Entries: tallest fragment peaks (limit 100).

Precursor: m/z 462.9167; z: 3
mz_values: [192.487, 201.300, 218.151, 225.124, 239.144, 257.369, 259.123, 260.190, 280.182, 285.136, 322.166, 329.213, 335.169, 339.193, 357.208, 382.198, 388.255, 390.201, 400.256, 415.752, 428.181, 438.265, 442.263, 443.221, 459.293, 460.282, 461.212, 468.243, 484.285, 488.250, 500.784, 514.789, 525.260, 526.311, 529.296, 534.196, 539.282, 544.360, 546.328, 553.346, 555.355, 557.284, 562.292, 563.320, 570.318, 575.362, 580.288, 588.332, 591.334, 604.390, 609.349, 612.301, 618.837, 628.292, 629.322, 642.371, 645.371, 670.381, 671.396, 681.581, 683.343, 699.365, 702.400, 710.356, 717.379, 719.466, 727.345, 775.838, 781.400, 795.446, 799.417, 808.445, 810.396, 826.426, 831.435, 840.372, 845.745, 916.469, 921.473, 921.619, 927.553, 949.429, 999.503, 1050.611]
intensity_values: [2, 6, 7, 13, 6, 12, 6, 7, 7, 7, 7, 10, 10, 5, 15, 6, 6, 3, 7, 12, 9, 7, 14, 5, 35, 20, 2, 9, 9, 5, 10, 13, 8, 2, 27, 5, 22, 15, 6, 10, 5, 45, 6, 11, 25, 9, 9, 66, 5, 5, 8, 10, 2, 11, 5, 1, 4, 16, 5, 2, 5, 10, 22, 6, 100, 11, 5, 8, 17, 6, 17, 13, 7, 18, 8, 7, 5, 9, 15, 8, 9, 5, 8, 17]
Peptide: N(deam)KLAELEEALQK
Probability correct: 98%
Modified residues: deamidation on N1; Formula: C60H103N15O22; Monoisotopic mass: 1385.7402 Da; Precursor error: -8.6 ppm; Cleavages seen: 6 of 11; Source protein: Keratin, type II cytoskeletal 5 (KRT5, P13647); Location: 430-441; Species: Homo sapiens; Neutral mass: 1385.728 Da
Fragment ions: y6 at 717.379 | y5 at 588.332 | b5 at 557.284 | y4 at 459.293 | a5 at 529.296 | y5-H2O at 570.318 | b5-H2O at 539.282 | b7 at 799.417 | b7-H2O at 781.400 | b6 at 670.381 | b3 at 357.208 | y4-NH3 at 442.263 | y10-H2O++ at 563.320 | y6-H2O at 699.365 | b11-NH3++ at 612.301 | a3 at 329.213 | b9 at 999.503 | y3 at 388.255

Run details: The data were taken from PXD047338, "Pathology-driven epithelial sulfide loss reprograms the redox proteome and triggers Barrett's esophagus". The origin of the sample is Homo sapiens. Experimental condition: material: esophageal biopsy. Digested with trypsin. Instrument of acquisition: timsTOF Pro 2.